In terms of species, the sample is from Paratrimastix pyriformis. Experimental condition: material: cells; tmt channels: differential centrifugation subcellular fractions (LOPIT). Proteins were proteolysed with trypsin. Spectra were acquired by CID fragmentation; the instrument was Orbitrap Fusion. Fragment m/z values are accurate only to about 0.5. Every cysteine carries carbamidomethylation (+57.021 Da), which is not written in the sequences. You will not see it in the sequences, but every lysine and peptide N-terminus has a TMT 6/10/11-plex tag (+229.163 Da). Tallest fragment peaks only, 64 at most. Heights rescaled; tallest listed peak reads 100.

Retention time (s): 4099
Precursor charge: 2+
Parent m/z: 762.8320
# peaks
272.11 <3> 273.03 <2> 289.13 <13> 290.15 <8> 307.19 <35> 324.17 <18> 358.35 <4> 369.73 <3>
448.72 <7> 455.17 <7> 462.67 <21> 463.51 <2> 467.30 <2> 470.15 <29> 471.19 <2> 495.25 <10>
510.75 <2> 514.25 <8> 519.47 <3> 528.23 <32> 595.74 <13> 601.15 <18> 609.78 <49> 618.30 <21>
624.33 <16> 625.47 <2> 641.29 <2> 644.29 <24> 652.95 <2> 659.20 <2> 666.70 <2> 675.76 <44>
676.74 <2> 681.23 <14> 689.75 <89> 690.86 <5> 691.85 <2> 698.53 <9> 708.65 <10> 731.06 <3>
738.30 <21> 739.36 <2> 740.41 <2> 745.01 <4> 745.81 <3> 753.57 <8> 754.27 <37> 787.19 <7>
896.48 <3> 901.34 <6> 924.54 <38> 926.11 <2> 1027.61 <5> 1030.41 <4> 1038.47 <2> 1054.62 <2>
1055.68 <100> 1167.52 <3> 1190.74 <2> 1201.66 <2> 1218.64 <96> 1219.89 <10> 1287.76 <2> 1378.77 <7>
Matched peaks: 289.13 [y2-H2O] | 307.19 [y2] | 358.35 [b1] | 462.67 [b5^2] | 467.30 [a2] | 470.15 [y3] | 471.19 [y3 13C] | 495.25 [b2] | 528.23 [b6^2] | 601.15 [y4] | 609.78 [b7^2] | 624.33 [b3] | 625.47 [b3 13C] | 689.75 [b8^2] | 738.30 [b4] | 739.36 [b4 13C] | 754.27 [precursor-H2O^2] | 787.19 [y5] | 896.48 [a5] | 901.34 [y6] | 924.54 [b5] | 1027.61 [a6] | 1030.41 [y7] | 1038.47 [b6-NH3] | 1055.68 [b6] | 1167.52 [y8] | 1218.64 [b7] | 1378.77 [b8]
Suggested sequence: QHENWMYCQ (prob. 99%)
Chemical formula: C63[13C]4H94N17[15N]O19S2
Calculated monoisotopic mass: 1523.6489 Da
Mass error: +0.4 ppm
Backbone bonds with an ion: 8 of 8
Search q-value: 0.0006
Precursor neutral mass: 1523.649 Da
Cleavage: one end was not made by the enzyme
Order not fixed by the main ion series: none